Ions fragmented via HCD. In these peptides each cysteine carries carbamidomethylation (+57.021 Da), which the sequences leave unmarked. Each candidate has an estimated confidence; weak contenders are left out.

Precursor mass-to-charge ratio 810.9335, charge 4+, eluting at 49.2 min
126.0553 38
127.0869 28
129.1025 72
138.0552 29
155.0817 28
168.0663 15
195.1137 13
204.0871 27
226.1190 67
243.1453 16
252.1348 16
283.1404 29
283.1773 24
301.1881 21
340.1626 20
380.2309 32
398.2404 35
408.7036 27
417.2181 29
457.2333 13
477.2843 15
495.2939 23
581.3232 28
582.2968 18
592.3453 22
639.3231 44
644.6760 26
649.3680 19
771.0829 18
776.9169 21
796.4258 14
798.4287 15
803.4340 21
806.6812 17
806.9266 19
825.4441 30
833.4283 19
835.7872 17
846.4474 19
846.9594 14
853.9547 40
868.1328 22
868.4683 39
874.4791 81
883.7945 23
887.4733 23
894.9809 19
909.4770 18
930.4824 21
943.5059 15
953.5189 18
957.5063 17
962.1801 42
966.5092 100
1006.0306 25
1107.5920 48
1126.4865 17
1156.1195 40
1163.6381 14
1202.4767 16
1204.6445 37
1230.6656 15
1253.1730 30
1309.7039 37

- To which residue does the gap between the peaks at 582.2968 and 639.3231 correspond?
  A difference of 57.0263 is observed; it matches glycine (G), residue mass 57.0215.

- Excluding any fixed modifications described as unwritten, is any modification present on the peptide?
  No modifications to list.

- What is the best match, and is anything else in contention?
  GGNKPQGPPPPPGKPQGPPPQGGNKPQGPPPPGK
Est. probability: 99%
Alternatives: none in contention

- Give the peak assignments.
  966.5092 is y(20)++, 874.4791 is y(9), 129.1025 is y(1)-H2O, 226.1190 is internal PQ, 1107.5920 is y(23)++, 639.3231 is b(7), 962.1801 is y(30)+++, 853.9547 is y(18)++, 1156.1195 is y(24)++, 868.4683 is y(27)+++ iso1, 1204.6445 is y(25)++, 1309.7039 is b(14), 398.2404 is y(4), 380.2309 is y(4)-H2O, 1253.1730 is y(26)++, 825.4441 is y(17)++, 283.1404 is b(6)-NH3++, 417.2181 is b(9)++, 127.0869 is internal GP-CO, 155.0817 is internal GP, 408.7036 is b(9)-NH3++, 644.6760 is y(20)+++, 1006.0306 is b(21)++, 283.1773 is y(3)-H2O, 495.2939 is y(5), 883.7945 is b(28)+++, 592.3453 is y(6), 868.1328 is y(27)+++, 803.4340 is y(25)+++, 301.1881 is y(3), 776.9169 is y(16)++, 930.4824 is b(10), 340.1626 is b(4)-NH3, 649.3680 is y(7), 806.9266 is precursor-NH3++++ iso1, 833.4283 is b(9), 771.0829 is y(24)+++, 909.4770 is y(19)-NH3++, 582.2968 is b(6), 835.7872 is y(26)+++, 806.6812 is precursor-NH3++++, 243.1453 is internal NK, 252.1348 is internal GPP, 477.2843 is internal PPPGK, 1230.6656 is y(13), 796.4258 is b(17)++, 457.2333 is b(10)-NH3++, 195.1137 is internal PP

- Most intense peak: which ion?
  That's y(20)++ at m/z 966.5092, in other words the last 20 residues (PQGPPPQGGNKPQGPPPPGK), charge 2+.

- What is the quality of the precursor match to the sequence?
  By calculation the m/z is 810.9311, which means an error of +3.0 ppm.

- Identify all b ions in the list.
  b6, b7, b9, b10, b14, b17, b21 and b28.